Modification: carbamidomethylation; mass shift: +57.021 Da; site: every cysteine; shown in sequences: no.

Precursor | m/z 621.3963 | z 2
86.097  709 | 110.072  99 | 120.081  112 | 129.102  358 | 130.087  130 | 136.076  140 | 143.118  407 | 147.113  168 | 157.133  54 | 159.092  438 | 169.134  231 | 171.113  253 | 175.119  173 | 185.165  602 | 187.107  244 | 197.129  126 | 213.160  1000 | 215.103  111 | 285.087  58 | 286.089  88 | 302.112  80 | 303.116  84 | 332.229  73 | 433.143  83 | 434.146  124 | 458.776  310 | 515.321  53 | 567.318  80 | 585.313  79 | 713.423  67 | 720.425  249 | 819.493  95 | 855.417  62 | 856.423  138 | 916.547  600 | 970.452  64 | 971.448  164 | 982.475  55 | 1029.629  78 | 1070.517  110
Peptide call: IVIPVSTSLKGK (confident, 99%)
Modifications: none
Molecular formula: C57H104N14O16
Calculated mass: 1240.7755 Da
Precursor error: +2.1 ppm
Intensity explained: 62%
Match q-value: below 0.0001
Measured neutral mass: 1240.778 Da
Assignments:
86.097  709 imm(L/I) | 110.072  99 n/a | 120.081  112 n/a | 129.102  358 y1-H2O | 130.087  130 y1-NH3 | 136.076  140 n/a | 143.118  407 n/a | 147.113  168 y1 | 157.133  54 n/a | 159.092  438 n/a | 169.134  231 internal PV-CO | 171.113  253 n/a | 175.119  173 n/a | 185.165  602 a2 | 187.107  244 y2-NH3 | 197.129  126 internal PV | 213.160  1000 b2 | 215.103  111 n/a | 285.087  58 n/a | 286.089  88 n/a | 302.112  80 n/a | 303.116  84 n/a | 332.229  73 y3 | 433.143  83 n/a | 434.146  124 n/a | 458.776  310 y9++ | 515.321  53 y10++ | 567.318  80 n/a | 585.313  79 n/a | 713.423  67 n/a | 720.425  249 y7 | 819.493  95 y8 | 855.417  62 n/a | 856.423  138 n/a | 916.547  600 y9 | 970.452  64 n/a | 971.448  164 n/a | 982.475  55 n/a | 1029.629  78 y10 | 1070.517  110 n/a

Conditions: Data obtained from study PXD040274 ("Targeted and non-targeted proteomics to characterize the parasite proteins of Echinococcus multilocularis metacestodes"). The sample was taken from Echinococcus multilocularis. Sample conditions: material: metacestode vesicle tissue; method: nanoLC C18, Q Exactive, data-dependent label-free. Proteolysis: trypsin. Fragmentation was carried out by HCD.